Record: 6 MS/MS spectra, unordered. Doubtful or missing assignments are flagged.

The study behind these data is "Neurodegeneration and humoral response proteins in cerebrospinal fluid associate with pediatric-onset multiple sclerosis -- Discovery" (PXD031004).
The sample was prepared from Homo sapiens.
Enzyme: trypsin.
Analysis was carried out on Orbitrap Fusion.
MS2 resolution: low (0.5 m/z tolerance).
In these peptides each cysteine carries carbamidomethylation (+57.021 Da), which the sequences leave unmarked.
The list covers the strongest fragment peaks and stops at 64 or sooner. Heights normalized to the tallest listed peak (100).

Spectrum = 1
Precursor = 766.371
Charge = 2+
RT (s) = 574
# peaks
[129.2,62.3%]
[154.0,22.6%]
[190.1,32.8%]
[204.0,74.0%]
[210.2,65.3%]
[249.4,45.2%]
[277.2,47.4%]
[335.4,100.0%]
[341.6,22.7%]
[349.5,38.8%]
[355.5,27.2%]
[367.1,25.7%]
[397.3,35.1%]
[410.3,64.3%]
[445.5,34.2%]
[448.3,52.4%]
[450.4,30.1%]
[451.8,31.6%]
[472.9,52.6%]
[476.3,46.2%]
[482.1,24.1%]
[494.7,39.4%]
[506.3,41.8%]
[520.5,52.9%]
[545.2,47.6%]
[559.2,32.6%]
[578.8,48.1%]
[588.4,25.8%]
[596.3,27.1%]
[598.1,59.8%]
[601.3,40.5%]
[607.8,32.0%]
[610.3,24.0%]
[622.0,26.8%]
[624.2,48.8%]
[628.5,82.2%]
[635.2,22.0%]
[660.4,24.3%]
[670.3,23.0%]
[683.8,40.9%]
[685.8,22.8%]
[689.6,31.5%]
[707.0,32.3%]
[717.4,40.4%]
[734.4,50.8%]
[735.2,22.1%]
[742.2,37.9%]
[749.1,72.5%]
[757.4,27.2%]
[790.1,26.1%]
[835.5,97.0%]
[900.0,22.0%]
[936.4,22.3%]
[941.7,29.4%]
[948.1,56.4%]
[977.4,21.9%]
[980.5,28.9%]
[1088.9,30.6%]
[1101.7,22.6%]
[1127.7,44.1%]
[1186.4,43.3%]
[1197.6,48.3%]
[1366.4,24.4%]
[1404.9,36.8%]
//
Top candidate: M[Oxidation]EKEYGSLKDSTK
Certainty: 99%
Peak labels:
129.2: y1-H2O
277.2: b2
335.4: y3
450.4: y4
628.5: y11²⁺
757.4: parent-H2O²⁺
835.5: y8
936.4: b8-H2O
980.5: y9-H2O
1127.7: y10
1197.6: b10

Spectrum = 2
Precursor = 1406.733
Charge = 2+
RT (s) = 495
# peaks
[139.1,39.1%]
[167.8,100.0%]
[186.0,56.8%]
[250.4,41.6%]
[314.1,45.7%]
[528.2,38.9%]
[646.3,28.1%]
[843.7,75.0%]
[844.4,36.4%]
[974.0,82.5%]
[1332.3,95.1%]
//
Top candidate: STLLLYQSPTTGLFPTKTCGGDQKAK
Certainty: 60%
Alternatives: other (prob. 40%)
Peak labels:
528.2: b5
646.3: y6

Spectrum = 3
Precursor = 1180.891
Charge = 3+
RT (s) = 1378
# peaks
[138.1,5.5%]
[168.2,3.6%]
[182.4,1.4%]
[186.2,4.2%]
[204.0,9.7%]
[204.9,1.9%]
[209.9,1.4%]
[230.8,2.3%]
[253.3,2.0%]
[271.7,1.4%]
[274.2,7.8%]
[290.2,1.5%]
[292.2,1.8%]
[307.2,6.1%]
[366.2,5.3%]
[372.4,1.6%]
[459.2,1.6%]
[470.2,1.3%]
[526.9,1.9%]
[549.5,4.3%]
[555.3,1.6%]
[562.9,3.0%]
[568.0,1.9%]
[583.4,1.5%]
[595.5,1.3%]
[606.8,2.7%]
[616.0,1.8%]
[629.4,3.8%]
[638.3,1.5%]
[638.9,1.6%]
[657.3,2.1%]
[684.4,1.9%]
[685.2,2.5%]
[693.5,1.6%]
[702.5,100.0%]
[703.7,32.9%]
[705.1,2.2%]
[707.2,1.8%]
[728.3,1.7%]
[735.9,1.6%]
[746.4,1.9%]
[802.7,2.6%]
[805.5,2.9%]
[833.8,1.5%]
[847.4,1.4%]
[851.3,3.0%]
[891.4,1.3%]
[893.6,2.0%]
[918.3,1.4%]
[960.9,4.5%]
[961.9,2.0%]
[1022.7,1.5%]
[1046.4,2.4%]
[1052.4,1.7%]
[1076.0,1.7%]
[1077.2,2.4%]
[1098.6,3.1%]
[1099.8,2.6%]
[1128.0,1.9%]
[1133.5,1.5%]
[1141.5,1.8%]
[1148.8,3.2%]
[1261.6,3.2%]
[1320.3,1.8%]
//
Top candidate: M[Oxidation]ESPIDSADDLAKQTKIEYGAVEDGATM[Oxidation]TFFK
Certainty: 60%
Alternatives: other (prob. 40%)
Peak labels: none made

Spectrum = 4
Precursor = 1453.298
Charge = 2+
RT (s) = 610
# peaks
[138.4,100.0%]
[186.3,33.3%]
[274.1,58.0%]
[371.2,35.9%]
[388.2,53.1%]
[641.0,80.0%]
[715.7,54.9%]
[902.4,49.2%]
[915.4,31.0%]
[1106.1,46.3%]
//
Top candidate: KMEVINLTTLPM[Oxidation]IPVDEHLAVSLVAR
Certainty: 40%
Alternatives: KM[Oxidation]EVINLTTLPMIPVDEHLAVSLVAR (prob. 20%); other (prob. 40%)
Peak labels for the leading candidate:
371.2: b3-H2O
715.7: y7 or b6

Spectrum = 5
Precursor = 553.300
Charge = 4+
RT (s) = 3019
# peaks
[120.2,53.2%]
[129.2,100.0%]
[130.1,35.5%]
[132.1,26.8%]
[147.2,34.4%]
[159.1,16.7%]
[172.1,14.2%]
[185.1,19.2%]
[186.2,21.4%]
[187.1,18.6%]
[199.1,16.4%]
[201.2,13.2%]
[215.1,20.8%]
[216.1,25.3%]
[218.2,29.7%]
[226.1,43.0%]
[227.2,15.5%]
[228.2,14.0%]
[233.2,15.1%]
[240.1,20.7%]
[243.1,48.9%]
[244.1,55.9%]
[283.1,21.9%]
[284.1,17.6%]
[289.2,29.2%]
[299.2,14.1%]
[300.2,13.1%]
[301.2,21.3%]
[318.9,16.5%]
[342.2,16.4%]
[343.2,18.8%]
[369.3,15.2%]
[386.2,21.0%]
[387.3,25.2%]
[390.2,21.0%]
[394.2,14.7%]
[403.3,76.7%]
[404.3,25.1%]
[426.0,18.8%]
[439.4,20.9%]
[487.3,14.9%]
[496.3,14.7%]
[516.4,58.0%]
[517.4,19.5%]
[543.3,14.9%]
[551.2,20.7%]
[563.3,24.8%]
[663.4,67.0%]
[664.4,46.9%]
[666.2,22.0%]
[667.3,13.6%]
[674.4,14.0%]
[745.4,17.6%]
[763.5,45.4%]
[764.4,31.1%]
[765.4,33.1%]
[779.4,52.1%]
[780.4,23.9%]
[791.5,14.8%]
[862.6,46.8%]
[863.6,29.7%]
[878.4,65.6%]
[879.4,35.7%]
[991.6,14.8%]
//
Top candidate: QVFLYPEKDEPTYILNIK
Certainty: 90%
Peak labels:
120.2: F immonium
129.2: y1-H2O
147.2: y1
244.1: y4²⁺
487.3: y4
763.5: y6
862.6: b14²⁺

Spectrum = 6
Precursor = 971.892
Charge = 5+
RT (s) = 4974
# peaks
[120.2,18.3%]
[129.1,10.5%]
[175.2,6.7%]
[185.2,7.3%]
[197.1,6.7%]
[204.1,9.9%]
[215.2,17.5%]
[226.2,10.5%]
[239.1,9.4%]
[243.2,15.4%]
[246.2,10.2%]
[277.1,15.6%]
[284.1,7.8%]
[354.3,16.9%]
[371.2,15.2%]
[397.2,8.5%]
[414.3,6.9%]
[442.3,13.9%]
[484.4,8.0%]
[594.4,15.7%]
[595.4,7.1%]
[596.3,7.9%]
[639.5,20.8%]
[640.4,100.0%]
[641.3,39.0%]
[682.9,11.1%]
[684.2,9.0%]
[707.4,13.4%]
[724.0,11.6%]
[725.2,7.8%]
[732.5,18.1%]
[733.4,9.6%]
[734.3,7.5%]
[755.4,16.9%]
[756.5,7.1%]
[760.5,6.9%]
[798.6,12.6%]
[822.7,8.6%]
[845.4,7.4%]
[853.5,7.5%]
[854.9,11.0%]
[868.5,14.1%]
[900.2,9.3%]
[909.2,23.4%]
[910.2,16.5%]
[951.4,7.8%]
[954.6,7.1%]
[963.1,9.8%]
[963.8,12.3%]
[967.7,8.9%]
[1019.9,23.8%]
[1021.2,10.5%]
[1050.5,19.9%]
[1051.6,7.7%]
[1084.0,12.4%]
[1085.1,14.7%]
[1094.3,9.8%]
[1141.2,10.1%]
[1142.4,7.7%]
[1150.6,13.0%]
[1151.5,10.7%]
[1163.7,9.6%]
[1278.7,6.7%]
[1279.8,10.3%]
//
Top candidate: FGQEQCVQWLHLLSLSVVCCIFITQPLMVCLM[Oxidation]ALGFAWKR
Certainty: 35%
Alternatives: LWLTMENPGYSLPSKLFSCVSISVVLASIAAM[Oxidation]CIHSLPEYQAR (prob. 5%); FGQEQCVQWLHLLSLSVVCCIFITQPLM[Oxidation]VCLMALGFAWKR (prob. 5%); other (prob. 55%)
Peak labels for the leading candidate:
175.2: y1
354.3: y5²⁺
707.4: y5
1163.7: b9
1279.8: b21²⁺